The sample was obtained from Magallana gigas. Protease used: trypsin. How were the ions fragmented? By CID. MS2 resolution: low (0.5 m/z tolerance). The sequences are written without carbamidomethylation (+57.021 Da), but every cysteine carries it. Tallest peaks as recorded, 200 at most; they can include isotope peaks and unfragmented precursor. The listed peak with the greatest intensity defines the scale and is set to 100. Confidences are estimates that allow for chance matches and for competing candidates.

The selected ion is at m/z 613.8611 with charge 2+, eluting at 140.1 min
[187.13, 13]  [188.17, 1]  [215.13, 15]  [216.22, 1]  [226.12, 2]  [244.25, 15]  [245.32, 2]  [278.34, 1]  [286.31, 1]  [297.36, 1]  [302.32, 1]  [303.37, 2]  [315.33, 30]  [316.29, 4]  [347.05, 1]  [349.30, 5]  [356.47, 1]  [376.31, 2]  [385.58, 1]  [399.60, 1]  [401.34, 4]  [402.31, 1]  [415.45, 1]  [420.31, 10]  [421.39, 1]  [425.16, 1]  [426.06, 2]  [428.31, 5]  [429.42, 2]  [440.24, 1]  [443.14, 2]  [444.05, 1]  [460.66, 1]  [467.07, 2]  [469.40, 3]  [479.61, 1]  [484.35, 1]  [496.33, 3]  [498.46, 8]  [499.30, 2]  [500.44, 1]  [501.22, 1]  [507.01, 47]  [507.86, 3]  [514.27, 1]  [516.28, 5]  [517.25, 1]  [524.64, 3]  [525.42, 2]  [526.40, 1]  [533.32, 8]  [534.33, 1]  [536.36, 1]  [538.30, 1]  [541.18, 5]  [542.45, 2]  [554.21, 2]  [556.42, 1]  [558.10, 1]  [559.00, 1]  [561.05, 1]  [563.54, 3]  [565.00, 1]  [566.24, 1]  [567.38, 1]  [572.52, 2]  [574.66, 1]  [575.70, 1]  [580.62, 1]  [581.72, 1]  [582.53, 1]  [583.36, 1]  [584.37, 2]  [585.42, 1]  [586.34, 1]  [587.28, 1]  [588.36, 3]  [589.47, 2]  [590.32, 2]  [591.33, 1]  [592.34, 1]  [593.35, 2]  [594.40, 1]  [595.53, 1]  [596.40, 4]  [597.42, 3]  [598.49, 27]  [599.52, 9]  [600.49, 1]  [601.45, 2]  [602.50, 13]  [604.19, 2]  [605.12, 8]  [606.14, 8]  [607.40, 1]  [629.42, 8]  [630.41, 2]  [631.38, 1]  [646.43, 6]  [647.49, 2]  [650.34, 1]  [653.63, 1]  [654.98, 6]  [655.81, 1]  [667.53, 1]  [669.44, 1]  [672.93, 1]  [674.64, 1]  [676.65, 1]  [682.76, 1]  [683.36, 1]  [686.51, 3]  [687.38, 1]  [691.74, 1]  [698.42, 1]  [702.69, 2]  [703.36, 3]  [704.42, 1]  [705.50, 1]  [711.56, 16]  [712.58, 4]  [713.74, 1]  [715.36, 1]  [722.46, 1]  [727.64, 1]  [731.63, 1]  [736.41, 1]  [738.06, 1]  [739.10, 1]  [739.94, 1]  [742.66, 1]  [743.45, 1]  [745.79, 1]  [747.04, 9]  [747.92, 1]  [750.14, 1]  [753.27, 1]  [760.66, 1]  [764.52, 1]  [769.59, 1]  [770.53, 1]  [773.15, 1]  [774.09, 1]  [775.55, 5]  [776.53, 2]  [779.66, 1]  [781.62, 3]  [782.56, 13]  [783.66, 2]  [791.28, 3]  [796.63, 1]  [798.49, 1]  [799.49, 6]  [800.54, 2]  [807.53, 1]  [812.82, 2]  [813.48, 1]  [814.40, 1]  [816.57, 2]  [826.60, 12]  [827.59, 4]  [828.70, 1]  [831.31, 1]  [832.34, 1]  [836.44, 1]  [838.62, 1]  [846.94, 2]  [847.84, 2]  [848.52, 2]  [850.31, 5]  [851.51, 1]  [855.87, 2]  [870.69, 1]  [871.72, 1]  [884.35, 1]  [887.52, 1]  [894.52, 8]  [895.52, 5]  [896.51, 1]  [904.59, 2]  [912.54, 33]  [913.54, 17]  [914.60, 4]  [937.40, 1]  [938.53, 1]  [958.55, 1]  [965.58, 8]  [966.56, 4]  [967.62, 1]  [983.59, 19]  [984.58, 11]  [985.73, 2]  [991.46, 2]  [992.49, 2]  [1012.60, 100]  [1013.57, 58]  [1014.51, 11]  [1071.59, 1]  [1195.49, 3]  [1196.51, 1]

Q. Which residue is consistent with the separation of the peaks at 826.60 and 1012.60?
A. With a residue mass of 186.08, tryptophan (W) matches the gap of 186.00.

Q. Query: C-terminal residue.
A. K, that is, lysine.

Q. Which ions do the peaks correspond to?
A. 244.25: y2, 315.33: y3, 428.31: y4, 598.49: y6, 711.56: y7, 826.60: y8, 1012.60: y9, 507.01: y9^2+, 563.54: y10^2+, 215.13: b2, 401.34: b3, 516.28: b4, 629.42: b5, 686.51: b6, 799.49: b7, 912.54: b8, 983.59: b9, 781.62: b7-18, 894.52: b8-18, 965.58: b9-18, 187.13: a2, 605.12: precursor-18^2+, 402.31: b3 M+1, 517.25: b4 M+1, 599.52: y6 M+1, 630.41: b5 M+1, 687.38: b6 M+1, 712.58: y7 M+1, 800.54: b7 M+1, 827.59: y8 M+1, 895.52: b8-18 M+1, 913.54: b8 M+1, 966.56: b9-18 M+1, 984.58: b9 M+1, 1013.57: y9 M+1

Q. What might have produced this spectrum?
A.
  TIWDLGLLAPK (confident)

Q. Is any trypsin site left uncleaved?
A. No missed cleavages.

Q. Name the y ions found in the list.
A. y2, y3, y4, y6, y7, y8, y9 and y10.

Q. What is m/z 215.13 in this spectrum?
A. What appears at m/z 215.13 is b2, namely the first 2 residues (TI), charge 1+.

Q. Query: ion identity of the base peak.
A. It is y9 at m/z 1012.60: the last 9 residues (WDLGLLAPK), charge 1+.